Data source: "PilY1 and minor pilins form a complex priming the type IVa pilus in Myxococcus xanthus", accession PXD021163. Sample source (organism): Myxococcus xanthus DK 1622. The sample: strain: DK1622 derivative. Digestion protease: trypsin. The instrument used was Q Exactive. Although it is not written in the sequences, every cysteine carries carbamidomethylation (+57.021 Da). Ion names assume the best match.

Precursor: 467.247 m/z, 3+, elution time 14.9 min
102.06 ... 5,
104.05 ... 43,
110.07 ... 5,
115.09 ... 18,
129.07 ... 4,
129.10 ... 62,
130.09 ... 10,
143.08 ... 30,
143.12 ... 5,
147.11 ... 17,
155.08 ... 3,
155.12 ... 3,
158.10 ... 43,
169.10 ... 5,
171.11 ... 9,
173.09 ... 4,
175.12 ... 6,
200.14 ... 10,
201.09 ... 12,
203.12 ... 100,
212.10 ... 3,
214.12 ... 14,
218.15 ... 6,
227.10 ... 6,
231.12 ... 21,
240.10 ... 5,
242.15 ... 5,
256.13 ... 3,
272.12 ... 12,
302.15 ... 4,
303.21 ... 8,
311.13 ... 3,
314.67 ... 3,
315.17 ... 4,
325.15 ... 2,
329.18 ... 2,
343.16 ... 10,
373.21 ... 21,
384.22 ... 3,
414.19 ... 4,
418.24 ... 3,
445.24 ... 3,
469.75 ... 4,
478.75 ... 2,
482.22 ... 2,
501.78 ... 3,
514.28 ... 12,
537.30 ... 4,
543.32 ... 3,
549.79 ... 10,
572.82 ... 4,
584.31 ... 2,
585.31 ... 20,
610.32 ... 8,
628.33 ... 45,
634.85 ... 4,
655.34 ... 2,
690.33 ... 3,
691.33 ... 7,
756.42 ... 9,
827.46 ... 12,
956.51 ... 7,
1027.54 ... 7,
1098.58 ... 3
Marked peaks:
y1+ 147.11
y3+ 373.21
y6+ 628.33
y6++ 314.67
y7+ 756.42
y8+ 827.46
y9+ 956.51
y9++ 478.75
y11+ 1098.58
y11++ 549.79
y12++ 585.31
y13++ 634.85
b2+ 231.12
b3+ 302.15
y1-H2O+ 129.10
y1-NH3+ 130.09
y6-H2O+ 610.32
y9-H2O++ 469.75
a2+ 203.12
int(AA-CO) 115.09
int(AA) 143.08
int(VA-CO) 143.12
int(PG) 155.08
int(VA) 171.11
int(AE-CO) 173.09
int(AK) 200.14
int(AE) 201.09
int(AAA) 214.12
int(PE) 227.10
int(VAA) 242.15
int(PGT) 256.13
int(AAE) 272.12
int(EAK) 329.18
int(AAAE) 343.16
int(KPGT) 384.22
int(PGTPE) 482.22
imm. E 102.06
imm. M 104.05
Likeliest peptide: MVAAAEAKPGTPEK
How sure: confident, 99%
Not ruled out: nothing close
Molecular formula: C60H102N16O20S; Calculated mass: 1398.7177 Da; Explained intensity: 79%; Bonds covered: 9 of 13; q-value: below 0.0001; From protein: Proton/peptide symporter family protein (MXAN_2607, Q1D947); Residues whose order the peaks leave open: P9-T11, P12-E13